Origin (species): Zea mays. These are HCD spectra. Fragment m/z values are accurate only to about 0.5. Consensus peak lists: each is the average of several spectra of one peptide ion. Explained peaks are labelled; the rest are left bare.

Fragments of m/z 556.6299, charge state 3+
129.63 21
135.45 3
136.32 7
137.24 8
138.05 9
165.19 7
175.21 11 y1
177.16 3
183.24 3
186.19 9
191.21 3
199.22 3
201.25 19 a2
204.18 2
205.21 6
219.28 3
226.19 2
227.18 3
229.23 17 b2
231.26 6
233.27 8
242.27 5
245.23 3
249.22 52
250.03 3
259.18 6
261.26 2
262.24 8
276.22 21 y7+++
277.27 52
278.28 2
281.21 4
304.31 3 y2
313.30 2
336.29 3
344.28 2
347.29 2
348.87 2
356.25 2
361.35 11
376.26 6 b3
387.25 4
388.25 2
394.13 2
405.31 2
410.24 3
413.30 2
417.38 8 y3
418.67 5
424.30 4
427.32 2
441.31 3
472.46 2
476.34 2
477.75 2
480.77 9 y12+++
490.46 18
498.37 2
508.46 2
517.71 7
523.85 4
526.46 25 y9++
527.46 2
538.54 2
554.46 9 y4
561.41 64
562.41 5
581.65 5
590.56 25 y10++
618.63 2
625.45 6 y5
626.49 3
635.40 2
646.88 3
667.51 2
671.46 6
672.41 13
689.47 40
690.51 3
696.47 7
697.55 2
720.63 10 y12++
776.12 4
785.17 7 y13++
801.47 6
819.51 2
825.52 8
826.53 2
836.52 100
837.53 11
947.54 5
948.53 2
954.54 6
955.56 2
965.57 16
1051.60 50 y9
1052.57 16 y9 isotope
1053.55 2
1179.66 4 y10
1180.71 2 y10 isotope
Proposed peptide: VEFIKPEEAAHLER
Reliability: 99%
Elemental formula: C75H118N20O23; Calculated monoisotopic mass: 1666.8679 Da; Matched intensity: 27%; Bonds covered: 11 of 13; Residues the ladder does not order: P6-E7, E8-A9